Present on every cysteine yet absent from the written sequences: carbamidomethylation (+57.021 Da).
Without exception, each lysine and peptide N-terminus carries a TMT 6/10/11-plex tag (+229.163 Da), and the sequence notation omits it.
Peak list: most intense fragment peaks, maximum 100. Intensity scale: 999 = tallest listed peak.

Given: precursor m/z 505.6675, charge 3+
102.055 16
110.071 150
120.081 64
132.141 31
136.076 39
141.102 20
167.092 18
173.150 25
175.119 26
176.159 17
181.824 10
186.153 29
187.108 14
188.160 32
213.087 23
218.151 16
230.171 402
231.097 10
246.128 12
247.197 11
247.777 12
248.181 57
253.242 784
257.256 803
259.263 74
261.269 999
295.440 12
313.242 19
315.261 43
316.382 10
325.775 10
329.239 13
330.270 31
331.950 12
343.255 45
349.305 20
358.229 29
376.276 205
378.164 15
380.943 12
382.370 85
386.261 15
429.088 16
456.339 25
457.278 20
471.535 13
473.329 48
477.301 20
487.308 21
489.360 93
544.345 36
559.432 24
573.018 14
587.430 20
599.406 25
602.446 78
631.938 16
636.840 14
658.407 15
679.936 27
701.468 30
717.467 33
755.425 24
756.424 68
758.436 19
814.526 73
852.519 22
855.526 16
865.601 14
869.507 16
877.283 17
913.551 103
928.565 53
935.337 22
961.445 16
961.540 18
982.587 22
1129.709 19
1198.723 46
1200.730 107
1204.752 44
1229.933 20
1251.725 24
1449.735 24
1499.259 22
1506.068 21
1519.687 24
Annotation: 230.171 cleaved tag, 376.276 y(1)+, 913.551 b(4)+, 489.360 y(2)+, 602.446 y(3)+, 814.526 y(5)+, 928.565 y(6)+, 717.467 y(4)+, 701.468 b(2)+, 559.432 a(1)+, 457.278 b(4)++, 587.430 b(1)+
Hits:
1. KNPDILK, 80%
2. KNPDLIK, 5%
3. KNPDLLK, 5%
Leucine and isoleucine cannot be told apart here.

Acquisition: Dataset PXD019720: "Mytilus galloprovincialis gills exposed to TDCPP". Sample species: Mytilus galloprovincialis. Recorded for this sample: run type: fraction series; material: gills; mixed conditions: control, solvent control (acetone) and TDCPP 10 µg/L at 7 and 28 days; extract: high pH reversed-phase peptide fraction; fraction: fraction 6. The sample was digested using trypsin. Measured on LTQ Orbitrap Elite.